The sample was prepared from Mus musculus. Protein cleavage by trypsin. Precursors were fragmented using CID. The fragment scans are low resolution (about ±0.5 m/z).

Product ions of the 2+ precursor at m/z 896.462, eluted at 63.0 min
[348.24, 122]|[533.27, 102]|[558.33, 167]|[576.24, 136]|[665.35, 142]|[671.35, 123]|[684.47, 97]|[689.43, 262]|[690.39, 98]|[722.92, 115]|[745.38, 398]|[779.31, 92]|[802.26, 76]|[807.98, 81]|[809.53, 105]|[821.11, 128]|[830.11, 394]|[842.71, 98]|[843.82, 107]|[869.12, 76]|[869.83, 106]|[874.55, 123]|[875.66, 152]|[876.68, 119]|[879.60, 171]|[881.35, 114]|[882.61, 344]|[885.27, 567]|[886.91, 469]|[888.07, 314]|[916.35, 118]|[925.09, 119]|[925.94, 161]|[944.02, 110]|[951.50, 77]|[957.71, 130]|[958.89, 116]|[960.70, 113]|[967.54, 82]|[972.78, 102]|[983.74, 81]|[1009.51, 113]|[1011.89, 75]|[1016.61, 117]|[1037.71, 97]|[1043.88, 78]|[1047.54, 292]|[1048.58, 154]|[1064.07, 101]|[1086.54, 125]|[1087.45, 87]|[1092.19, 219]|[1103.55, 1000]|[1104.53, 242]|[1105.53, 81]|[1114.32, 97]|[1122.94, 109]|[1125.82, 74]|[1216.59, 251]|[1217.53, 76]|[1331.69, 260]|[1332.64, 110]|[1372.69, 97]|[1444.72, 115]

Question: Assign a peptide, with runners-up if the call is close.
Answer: {"SFLLDLPNFPDLSKAD": "99%"}

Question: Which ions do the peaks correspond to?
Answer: b3 348.24, y5 533.27, b5-H2O 558.33, b5 576.24, b6-H2O 671.35, b6 689.43, b6+i 690.39, y13²⁺ 722.92, y7 745.38, b15²⁺ 830.11, b9 1047.54, b9+i 1048.58, y10-NH3 1086.54, y10-NH3+i 1087.45, y10 1103.55, y10+i 1104.53, y11 1216.59, y11+i 1217.53, y12 1331.69, y12+i 1332.64, b12 1372.69, y13 1444.72

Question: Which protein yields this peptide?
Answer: Isthmin-1 (Ism1, A2ATD1), residues 92 to 107.

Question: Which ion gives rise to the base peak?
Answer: Ion: y10. m/z: 1103.55. Corresponds to the last 10 residues (PNFPDLSKAD), charge 1+.

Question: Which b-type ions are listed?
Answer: b3, b5, b6, b9, b12 and b15.

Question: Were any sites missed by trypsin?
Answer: The number of missed sites is 1: after K14.